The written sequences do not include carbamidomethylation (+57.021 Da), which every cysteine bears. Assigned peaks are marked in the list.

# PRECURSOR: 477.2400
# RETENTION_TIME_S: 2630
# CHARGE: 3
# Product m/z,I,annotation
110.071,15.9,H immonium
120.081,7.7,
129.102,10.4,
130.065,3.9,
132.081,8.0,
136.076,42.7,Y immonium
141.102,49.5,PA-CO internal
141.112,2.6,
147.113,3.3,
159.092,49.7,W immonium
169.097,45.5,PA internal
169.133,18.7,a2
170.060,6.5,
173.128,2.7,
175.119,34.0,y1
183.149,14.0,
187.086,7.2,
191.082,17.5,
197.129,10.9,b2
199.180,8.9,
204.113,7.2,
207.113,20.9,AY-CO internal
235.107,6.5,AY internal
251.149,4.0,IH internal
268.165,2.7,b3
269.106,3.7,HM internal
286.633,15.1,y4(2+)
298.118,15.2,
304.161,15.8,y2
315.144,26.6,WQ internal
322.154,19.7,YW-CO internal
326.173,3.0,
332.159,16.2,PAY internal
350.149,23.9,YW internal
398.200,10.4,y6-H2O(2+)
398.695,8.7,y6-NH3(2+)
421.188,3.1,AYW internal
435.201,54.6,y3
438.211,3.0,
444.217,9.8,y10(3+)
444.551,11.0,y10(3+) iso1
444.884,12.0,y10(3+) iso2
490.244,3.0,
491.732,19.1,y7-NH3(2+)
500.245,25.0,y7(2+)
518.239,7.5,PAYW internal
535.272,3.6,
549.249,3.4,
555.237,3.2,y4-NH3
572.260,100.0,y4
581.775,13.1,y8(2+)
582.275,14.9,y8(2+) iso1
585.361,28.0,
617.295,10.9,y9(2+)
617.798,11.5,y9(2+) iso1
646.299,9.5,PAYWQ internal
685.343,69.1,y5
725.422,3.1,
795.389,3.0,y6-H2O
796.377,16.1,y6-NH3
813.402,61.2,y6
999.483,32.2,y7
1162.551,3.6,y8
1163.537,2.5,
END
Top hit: VPAYWQIHMER, probability 0.99
Mods: none; Error: +0.6 ppm; Matched intensity: 85%; Protein: Napsin-A (NAPSA, O96009); Residues: 254-264; Precursor neutral mass: 1428.698 Da; Stretches of unproven order: none

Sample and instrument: The sample was sourced from Homo sapiens. The data were collected using HCD fragmentation.